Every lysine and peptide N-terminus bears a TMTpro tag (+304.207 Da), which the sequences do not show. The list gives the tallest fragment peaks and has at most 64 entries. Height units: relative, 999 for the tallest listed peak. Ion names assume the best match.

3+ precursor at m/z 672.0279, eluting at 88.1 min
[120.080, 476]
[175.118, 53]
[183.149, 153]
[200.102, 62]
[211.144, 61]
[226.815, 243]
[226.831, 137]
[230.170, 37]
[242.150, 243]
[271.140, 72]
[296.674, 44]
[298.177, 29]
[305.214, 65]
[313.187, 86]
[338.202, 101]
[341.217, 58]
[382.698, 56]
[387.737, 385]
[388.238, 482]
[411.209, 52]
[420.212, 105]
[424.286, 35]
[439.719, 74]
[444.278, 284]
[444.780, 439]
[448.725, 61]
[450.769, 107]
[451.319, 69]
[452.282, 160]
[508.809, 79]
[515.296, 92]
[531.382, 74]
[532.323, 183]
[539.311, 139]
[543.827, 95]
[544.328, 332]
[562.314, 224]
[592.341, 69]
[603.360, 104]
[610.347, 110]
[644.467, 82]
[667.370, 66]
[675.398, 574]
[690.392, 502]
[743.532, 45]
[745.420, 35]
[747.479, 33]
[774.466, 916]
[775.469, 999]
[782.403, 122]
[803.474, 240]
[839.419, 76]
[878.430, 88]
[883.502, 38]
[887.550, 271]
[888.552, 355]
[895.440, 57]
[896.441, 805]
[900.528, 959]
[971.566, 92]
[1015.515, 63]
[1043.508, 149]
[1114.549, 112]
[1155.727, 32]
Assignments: [(175.118, "y1 +R"), (532.323, "y4 +PLF"), (603.360, "y5 +A"), (690.392, "y6 +S"), (803.474, "y7 +L"), (900.528, "y8 +P"), (450.769, "y8 2+"), (971.566, "y9 +A"), (452.282, "b1 +F"), (539.311, "b2 +S"), (610.347, "b3 +A"), (667.370, "b4 +G"), (782.403, "b5 +D"), (839.419, "b6 +G"), (896.441, "b7 +G"), (1043.508, "b8 +F"), (1114.549, "b9 +A"), (515.296, "y4-NH3"), (883.502, "y8-NH3"), (592.341, "b3-H2O"), (878.430, "b7-H2O"), (424.286, "a1"), (1015.515, "a8"), (298.177, "internal PLS"), (120.080, "imm(F)"), (305.214, "intact tag")]
Top hit: FSAGDGGFAPLSAPLFR
Chance of being right: 0.99
Close rivals: none
Modified residues: only the fixed ones
Elemental formula: C88[13C]7H141N21[15N]2O25
Precursor mass error: -1.3 ppm
Backbone bonds with an ion: 14 of 16
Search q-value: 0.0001

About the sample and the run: Proteins were digested with trypsin. The spectra were recorded on Orbitrap Fusion Lumos.